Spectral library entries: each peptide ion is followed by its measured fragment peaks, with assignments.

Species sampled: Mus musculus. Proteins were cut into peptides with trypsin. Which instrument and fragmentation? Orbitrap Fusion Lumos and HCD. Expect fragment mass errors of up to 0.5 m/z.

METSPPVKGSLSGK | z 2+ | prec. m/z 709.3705
129.1|197 = y1-H2O;147.1|107 = y1;173.2|63;175.2|58;185.1|42;
186.1|53 = y2-H2O;201.1|77;204.1|37 = y2;233.1|70 = a2;261.0|153 = b2;
265.2|59;291.2|44 = y3;316.2|54;333.1|57;375.2|102;
376.2|216;377.2|274;378.2|46;413.2|41;431.3|119 = b4-H2O;
469.1|38;473.4|43 = y5-H2O;481.6|50;485.4|294 = y10 2+;529.0|86 = y11 2+;
543.4|87;545.7|66;570.1|65;579.3|154 = y12 2+;594.3|90;
643.4|259 = b6;677.2|175;691.3|448;692.3|999;693.3|317;
699.2|149;701.0|248;702.7|116;704.4|301;705.8|490;
831.6|55;847.4|75;872.5|59 = y9;878.7|59;890.6|52;
896.0|77;901.3|38;951.6|35 = y10-H2O;964.4|42;969.6|266 = y10;
970.7|103 = y10 iso1;971.5|90;1000.7|40;1016.5|38;1029.4|35;
1039.4|39;1057.7|43;1065.5|60;1144.1|25;1157.7|61 = y12;
1158.6|35 = y12 iso1;1159.7|39;1215.1|27;1289.7|25
Match probability: 0.99

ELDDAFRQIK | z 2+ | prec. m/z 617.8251
129.1|319 = y1-H2O;130.1|163;136.1|167;147.2|410 = y1;187.2|252;
197.2|176;203.1|207;215.2|603 = a2;225.1|123 = b2-H2O;231.1|126;
294.2|351;298.2|198;316.2|83;340.1|77 = b3-H2O;343.3|66;
344.2|66;345.3|59;381.9|208 = y6 2+;439.3|217 = y7 2+;446.3|106;
454.2|97;488.3|135;494.4|152;496.9|235 = y8 2+;501.5|161;
503.3|247;544.4|165 = y4 or b5;545.3|117;553.5|302 = y9 2+;599.4|92;
603.5|328;607.3|150;608.8|999 = p-H2O 2+;609.4|895;691.5|212 = y5 or b6;
704.4|218;745.0|201;745.9|97;754.4|169;762.5|175 = y6;
763.5|95 = y6 iso1;805.4|411;806.4|157;812.5|90;813.3|104;
877.5|148 = y7;891.4|121;918.5|109;942.4|183;975.4|216 = b8;
976.4|100 = b8 iso1;992.5|419 = y8;993.4|187 = y8 iso1;1005.6|215;1019.5|249;
1020.5|137;1021.4|75;1088.5|170 = b9;1089.5|164;1104.8|35;
1106.6|57;1120.6|56;1121.6|59;1145.6|50
Match probability: 0.99

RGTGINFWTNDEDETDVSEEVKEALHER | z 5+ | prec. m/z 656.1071
120.2|288 = imm F;129.1|173 = a1;130.1|479;159.1|999 = imm W;160.1|145;
187.2|236;216.1|196;217.1|265;219.2|263;230.2|125;
245.2|178;247.2|183;300.3|98 = b6 2+;331.2|122;342.4|80;
359.4|112;372.3|168 = b4;373.6|147;441.2|147 = y3;443.2|215;
444.4|275;458.4|149;467.0|189 = b8 2+;485.3|339 = b5;548.2|176 = y14 3+;
554.3|119 = y4;555.5|126;558.3|104;585.1|123;599.4|875 = b6;
600.4|267 = b6 iso1;620.6|233 = y10 2+;664.0|773 = y11 2+;664.8|226;713.6|562 = y12 2+;
746.4|964 = b7;747.4|445 = b7 iso1;771.0|781 = y13 2+;782.9|329;792.3|454;
821.5|829 = y14 2+;822.5|371;877.1|307;882.4|143 = y7;886.2|554 = y15 2+;
887.1|223;904.4|193;932.4|234 = b8;934.7|164 = y16-H2O 2+;943.7|776 = y16 2+;
944.6|368;971.1|180;1008.1|375 = y17 2+;1009.2|157;1028.8|111;
1065.7|513 = y18 2+;1066.6|227;1070.9|106;1106.0|53;1122.7|114 = y19 2+;
1123.4|67;1138.2|59;1173.2|98 = y20 2+;1174.3|55
Match probability: 0.99